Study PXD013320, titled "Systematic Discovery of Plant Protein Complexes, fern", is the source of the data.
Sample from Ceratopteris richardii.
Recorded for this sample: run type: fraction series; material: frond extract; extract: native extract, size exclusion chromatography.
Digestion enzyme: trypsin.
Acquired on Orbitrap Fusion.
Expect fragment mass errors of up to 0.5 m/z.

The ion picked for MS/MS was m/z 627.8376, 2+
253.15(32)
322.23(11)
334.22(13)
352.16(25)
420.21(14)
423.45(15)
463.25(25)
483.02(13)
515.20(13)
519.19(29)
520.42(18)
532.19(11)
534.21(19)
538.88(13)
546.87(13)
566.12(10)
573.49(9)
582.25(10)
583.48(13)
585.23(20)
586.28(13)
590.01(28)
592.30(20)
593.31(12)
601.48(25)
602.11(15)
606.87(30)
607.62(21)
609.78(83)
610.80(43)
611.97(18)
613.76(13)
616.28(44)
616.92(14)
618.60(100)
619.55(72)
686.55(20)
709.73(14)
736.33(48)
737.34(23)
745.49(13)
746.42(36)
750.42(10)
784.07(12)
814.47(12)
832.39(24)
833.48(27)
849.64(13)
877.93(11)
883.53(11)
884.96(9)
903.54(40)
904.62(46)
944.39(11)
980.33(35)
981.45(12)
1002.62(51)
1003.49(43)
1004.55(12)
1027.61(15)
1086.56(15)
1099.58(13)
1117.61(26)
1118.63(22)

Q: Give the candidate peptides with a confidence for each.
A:
#1 HDVASLLPSSTK, probability 0.99

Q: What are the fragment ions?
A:
- b2, 253.15
- b3-H2O, 334.22
- b3, 352.16
- y5, 519.19
- prec-H2O 2+, 618.60
- b7, 736.33
- b7 M+1, 737.34
- y7, 745.49
- y8-H2O, 814.47
- y8, 832.39
- b8, 833.48
- y9, 903.54
- y10, 1002.62
- y11-H2O, 1099.58
- y11, 1117.61
- y11 M+1, 1118.63